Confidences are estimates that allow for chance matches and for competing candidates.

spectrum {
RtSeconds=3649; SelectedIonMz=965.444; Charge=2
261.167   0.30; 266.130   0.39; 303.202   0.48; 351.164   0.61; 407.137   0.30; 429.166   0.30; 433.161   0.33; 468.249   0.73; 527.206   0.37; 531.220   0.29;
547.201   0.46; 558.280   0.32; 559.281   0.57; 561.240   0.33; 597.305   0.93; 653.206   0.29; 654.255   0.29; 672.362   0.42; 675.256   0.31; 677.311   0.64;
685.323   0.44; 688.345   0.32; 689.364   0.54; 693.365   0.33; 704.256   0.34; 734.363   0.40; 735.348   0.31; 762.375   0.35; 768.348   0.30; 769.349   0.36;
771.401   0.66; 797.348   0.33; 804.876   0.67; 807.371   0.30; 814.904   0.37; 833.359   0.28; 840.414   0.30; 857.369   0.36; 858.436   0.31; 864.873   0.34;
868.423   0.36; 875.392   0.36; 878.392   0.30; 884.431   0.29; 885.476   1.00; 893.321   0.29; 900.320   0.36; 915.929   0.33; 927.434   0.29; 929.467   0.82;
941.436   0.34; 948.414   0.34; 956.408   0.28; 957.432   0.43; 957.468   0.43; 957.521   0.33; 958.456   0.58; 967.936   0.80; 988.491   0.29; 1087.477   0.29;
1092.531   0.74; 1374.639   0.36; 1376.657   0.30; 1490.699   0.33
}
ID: HQC(pam)SQLC(pam)LYDWYTK [leaning]
Measured neutral mass: 1928.873 Da
Matched peaks: 266.130 (b2+) | 527.206 (b4+) | 597.305 (y4+) | 768.348 (b6+) | 833.359 (b12-NH3++) | 857.369 (y6-H2O+) | 875.392 (y6+) | 988.491 (y7+) | 1490.699 (y11+)

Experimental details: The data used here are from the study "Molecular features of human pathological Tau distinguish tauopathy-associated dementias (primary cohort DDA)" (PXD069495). Taxon: Homo sapiens. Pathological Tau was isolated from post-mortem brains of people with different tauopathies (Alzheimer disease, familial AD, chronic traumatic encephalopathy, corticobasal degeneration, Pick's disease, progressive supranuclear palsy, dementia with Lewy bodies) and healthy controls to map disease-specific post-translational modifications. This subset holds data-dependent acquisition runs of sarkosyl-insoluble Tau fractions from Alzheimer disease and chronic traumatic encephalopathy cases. Experimental condition: material: cerebral cortex; clinical group: chronic traumatic encephalopathy; extract: sarkosyl-insoluble fraction. Protease used: trypsin. Data acquired on timsTOF Pro.